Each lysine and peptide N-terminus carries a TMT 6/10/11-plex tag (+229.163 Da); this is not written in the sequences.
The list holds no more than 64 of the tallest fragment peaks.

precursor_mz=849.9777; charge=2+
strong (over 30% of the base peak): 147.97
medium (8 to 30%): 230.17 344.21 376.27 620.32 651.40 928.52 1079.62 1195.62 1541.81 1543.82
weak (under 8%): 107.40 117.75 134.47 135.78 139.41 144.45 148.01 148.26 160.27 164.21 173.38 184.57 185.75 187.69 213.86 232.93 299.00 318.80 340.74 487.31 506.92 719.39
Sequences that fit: {"NFEVESLFQK": "99%"}
Modifications: only the fixed ones | Theoretical neutral mass: 1697.9394 Da | Cleavages seen: 6 of 9 | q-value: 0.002 | From protein: Mitogen-activated protein kinase kinase kinase 1 (MAP3K1, A0A8C0N237) | Residues: 382-391 | Organism: Canis lupus | Measured neutral mass: 1697.941 Da | Stretches of unproven order: F2-E3, E5-L7
Assigned peaks:
- y1+ +K, 376.27
- y3+ +FQ, 651.40
- y7+, 1079.62
- b1+ +N, 344.21
- b3+ +FE, 620.32
- b4+ +V, 719.39
- b8+, 1195.62
- y2-NH3+, 487.31
- intact tag, 230.17

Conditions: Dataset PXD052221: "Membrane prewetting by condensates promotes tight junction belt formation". Sample from Canis lupus familiaris. Sample details: strain: MDCK-II. Digestion enzyme: trypsin. Measurements were performed with Orbitrap Fusion Lumos as the instrument.